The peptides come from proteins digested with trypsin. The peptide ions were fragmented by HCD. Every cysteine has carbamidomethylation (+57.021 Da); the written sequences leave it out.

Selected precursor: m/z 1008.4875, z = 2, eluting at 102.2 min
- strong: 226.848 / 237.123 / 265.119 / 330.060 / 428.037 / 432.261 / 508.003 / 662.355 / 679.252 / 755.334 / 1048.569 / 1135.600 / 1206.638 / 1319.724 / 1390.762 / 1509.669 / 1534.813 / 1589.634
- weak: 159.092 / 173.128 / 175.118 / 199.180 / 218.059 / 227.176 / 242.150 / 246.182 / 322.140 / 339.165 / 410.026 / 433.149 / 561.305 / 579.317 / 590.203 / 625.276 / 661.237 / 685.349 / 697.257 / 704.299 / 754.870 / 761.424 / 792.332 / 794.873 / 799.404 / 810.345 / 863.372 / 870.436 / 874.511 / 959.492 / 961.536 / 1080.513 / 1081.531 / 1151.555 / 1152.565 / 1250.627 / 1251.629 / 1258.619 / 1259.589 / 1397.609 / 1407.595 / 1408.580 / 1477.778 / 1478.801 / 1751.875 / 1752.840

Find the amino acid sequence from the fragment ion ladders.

The precursor has m/z 1008.4875 and charge 2+, which gives a neutral mass of 2014.960 Da.

The y series is read from the C-terminus and starts from water plus a proton (19.018):
y2 246.182: +227.164 = a gap (could be K + V, in either order)
y3 432.261: +186.079 = W
y4 561.305: +129.044 = E
y5 662.355: +101.050 = T
y6 761.424: +99.069 = V
y7 874.511: +113.087 = L/I
y8 961.536: +87.025 = S
y9 1048.569: +87.033 = S
y10 1135.600: +87.031 = S
y11 1206.638: +71.038 = A
y12 1319.724: +113.086 = L/I
y13 1390.762: +71.038 = A
y14 1477.778: +87.016 = S
y15 1534.813: +57.035 = G
y17 1751.875: +217.062 = a gap (could be C(+57.02) + G, in either order)
From the last y ion to the intact peptide (MH+): 264.09 = a gap (could be T + Y, in either order)

b ladder from the N-terminus, baseline proton = 1.007:
b2 265.119: +264.112 = a gap (could be T + Y, in either order)
b3 322.140: +57.021 = G
b ion 697.257: +375.117 = residues not identified by this step
b ion 810.345: +113.088 = L/I

Between the cleavages of b 322.140 and y 1534.813, by the precursor mass: 160.02 = C(+57.02)

What the steps support is [264.112]GCGSALASSSLVTEW[227.164]; they leave the rest open. Leu and Ile weigh the same, so both are written L.

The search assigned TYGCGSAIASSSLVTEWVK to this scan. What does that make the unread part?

TY weighs 264.111, for the gap of 264.112.
VK weighs 227.163, for the gap of 227.164.
Whole peptide: calculated 2014.967 Da, measured 2014.960.

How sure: confident
Fragment assignments: 1206.64 y11, 1135.60 y10, 1319.72 y12, 237.12 a2, 662.36 y5, 1390.76 y13, 1048.57 y9, 679.25 b7-H2O, 1534.81 y15, 432.26 y3, 265.12 b2, 961.54 y8, 761.42 y6, 159.09 immonium W, 792.33 b8-H2O, 1477.78 y14, 697.26 b7, 561.31 y4, 810.35 b8, 1751.88 y17, 322.14 b3, 246.18 y2, 218.06 internal GC, 863.37 b9-H2O, 874.51 y7